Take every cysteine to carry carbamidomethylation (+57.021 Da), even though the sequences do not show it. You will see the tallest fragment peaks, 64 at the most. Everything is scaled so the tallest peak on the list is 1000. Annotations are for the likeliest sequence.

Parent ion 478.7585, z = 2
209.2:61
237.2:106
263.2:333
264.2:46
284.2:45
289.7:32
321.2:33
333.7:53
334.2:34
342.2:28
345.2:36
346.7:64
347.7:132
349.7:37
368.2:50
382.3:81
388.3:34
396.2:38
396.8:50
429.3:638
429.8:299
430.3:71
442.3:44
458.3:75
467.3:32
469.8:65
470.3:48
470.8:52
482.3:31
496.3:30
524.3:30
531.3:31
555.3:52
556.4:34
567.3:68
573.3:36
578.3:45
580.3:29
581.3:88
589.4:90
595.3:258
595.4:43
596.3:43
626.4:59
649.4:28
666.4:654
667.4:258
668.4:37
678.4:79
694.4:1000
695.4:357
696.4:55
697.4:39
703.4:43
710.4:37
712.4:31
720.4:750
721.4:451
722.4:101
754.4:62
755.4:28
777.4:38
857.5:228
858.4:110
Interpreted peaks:
y2 +PF: 263.2
y5 +RGL: 589.4
y6 +M: 720.4
y7 +H: 857.5
y7(2+): 429.3
b2 +VH: 237.2
b3 +M: 368.2
b4 +R: 524.3
b5 +G: 581.3
b6 +L: 694.4
b6(2+): 347.7
y6-NH3: 703.4
a2: 209.2
a4: 496.3
b6+i: 695.4
y6+i: 721.4
y7+i: 858.4
Proposed peptide: VHMRGLPF
ID confidence: 0.99
Modified residues: none
Chemical formula: C44H69N13O9S
Calculated mass: 955.5062 Da
Intensity explained: 56%
Cleavages seen: 6 of 7
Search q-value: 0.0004
Order taken from the database: P7-F8

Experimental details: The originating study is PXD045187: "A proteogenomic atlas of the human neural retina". Sampled organism(s): Homo sapiens. Sample details: material: neural retina; clinical group: healthy (no visual impairment). Digestion of the proteins employed chymotrypsin. The instrument was timsTOF Pro 2. Expect fragment mass errors of up to 0.5 m/z.